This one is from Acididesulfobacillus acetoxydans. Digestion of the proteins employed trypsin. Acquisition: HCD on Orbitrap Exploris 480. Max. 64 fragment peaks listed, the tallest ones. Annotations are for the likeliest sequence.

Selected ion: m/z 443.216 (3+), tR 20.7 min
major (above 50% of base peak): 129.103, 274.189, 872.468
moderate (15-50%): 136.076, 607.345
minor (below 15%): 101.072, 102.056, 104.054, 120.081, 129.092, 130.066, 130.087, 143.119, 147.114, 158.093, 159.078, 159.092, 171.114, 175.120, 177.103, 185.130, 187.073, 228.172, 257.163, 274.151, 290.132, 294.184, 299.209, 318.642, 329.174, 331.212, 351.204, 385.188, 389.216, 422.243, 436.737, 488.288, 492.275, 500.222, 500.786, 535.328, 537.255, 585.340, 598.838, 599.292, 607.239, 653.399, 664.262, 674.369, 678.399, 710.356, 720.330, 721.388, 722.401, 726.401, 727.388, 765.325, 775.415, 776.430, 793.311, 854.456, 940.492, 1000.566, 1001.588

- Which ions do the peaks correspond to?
  147.11 → y1
294.18 → y2
351.20 → y3
422.24 → y4
535.33 → y5
721.39 → y7
607.24 → b5
664.26 → b6
793.31 → b7
129.10 → y1-18
130.09 → y1-17
765.33 → a7
102.06 → Imm-E
120.08 → Imm-F
136.08 → Imm-Y

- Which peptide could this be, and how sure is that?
  GRDDYGELAGFK, 99%
Probable second peptide in the scan: IGGVKPTWVDVR, charge 3, m/z 442.92; its peaks: b2 171.11, y1 175.12, y2 274.19, y3 389.22, y4 488.29, b7 653.40, y5 674.37, y6 775.42, y7 872.47, y8 1000.57